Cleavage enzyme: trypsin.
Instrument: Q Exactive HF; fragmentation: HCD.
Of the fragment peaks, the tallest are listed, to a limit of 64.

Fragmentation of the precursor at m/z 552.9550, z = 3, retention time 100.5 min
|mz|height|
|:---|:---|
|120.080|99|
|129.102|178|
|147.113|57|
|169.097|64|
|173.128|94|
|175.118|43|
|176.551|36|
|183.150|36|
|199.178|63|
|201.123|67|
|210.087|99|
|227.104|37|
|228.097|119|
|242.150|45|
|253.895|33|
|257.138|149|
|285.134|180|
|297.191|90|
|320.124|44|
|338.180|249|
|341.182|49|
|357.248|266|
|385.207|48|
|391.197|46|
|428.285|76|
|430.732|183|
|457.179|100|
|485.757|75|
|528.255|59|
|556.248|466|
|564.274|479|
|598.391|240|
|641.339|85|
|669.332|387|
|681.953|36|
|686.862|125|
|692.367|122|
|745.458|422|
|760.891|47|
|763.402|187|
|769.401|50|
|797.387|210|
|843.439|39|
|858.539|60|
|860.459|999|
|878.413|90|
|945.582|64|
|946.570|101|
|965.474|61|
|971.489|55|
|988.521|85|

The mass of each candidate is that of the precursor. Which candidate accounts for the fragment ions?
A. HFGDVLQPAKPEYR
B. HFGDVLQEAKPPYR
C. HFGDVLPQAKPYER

(A)
b and y ions matched: 15 for A, 11 for B and 11 for C.

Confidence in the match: near certain, 99%
Ion assignments: 120.080 F immonium; 169.097 int PA; 175.118 y1; 242.150 int LQ; 257.138 a2; 285.134 b2; 297.191 int PAK; 320.124 int FGD; 338.180 y2; 385.207 int GDVL; 430.732 y7++; 457.179 b4; 485.757 y8-H2O++; 528.255 a5; 556.248 b5; 564.274 y4; 641.339 a6; 669.332 b6; 686.862 y12++; 692.367 y5; 763.402 y6; 797.387 b7; 843.439 y7-NH3; 860.459 y7; 965.474 b9; 971.489 y8-NH3; 988.521 y8